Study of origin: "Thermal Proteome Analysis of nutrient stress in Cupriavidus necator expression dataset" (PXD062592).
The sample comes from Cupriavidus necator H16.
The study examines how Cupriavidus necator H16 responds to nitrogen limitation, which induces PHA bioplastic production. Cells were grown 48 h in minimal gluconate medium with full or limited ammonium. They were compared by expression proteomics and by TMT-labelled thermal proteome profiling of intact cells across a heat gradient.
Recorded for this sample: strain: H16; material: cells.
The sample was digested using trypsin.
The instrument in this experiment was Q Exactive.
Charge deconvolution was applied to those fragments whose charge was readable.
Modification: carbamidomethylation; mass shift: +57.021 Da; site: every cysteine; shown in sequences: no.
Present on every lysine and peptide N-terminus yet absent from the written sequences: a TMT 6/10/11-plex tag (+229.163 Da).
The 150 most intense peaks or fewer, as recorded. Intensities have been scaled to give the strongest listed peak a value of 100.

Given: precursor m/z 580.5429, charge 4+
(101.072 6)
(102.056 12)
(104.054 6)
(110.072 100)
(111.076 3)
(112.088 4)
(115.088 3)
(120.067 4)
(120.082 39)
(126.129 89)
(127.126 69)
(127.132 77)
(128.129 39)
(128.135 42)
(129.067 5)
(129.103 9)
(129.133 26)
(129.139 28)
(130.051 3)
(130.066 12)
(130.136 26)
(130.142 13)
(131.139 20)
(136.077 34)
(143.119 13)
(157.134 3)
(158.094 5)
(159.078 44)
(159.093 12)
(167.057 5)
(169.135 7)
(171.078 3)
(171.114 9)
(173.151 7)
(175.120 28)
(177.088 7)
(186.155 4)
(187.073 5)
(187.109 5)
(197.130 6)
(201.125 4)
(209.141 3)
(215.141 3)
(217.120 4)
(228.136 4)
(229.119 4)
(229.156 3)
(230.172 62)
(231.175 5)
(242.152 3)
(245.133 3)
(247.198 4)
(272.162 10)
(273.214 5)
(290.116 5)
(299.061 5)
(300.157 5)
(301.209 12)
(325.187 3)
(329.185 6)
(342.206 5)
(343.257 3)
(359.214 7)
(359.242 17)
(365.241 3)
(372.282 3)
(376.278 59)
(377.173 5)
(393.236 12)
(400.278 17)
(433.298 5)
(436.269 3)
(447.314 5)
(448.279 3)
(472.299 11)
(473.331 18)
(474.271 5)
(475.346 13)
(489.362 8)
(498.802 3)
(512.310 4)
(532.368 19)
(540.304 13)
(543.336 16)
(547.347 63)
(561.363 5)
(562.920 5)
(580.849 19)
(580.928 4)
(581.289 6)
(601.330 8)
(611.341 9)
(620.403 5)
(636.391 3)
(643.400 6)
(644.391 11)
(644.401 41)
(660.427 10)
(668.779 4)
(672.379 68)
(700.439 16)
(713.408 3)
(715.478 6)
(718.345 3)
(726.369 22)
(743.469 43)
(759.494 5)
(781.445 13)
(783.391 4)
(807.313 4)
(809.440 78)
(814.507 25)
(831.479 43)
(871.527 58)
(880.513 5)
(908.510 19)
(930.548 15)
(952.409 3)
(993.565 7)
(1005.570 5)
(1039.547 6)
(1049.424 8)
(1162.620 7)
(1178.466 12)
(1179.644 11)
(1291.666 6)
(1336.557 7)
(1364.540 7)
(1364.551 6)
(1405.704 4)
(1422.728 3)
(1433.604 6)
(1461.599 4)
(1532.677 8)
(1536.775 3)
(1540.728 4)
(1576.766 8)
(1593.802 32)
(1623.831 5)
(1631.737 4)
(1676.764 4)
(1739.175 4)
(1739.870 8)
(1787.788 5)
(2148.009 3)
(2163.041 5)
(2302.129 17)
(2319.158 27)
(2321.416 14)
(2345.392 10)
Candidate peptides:
#1 YFADGNNEWPVVQGVK with a calcium ion in place of two protons (+37.947 Da) (unlocalised) 0.90
Protein match: ABC-type transporter, periplasmic component: FeTfamily (H16_A0759, Q0KDL4)
Fragment assignments: 376.278 -> y1+, 475.346 -> y2+, 532.368 -> y3+, 660.427 -> y4+, 759.494 -> y5+, 1422.728 -> y10+, 1536.775 -> y11+, 1593.802 -> y12+, 393.236 -> b1+, 540.304 -> b2+, 611.341 -> b3+, 726.369 -> b4+, 783.391 -> b5+, 1178.466 -> b8+, 1364.540 -> b9+, 1461.599 -> b10+, 1787.788 -> b13+, 643.400 -> y4-NH3+, 1291.666 -> y9-NH3+, 1405.704 -> y10-NH3+, 1576.766 -> y12-NH3+, 365.241 -> a1+, 512.310 -> a2+, 1336.557 -> a9+, 1433.604 -> a10+, 2319.158 -> parent+, 101.072 -> imm. Q, 120.082 -> imm. F, 136.077 -> imm. Y, 159.093 -> imm. W, 230.172 -> cleaved tag, 126.129 -> reporter, 127.126 -> reporter, 127.132 -> reporter, 128.129 -> reporter, 128.135 -> reporter, 129.133 -> reporter, 129.139 -> reporter, 130.136 -> reporter, 130.142 -> reporter, 131.139 -> reporter, 231.175 -> cleaved tag isotope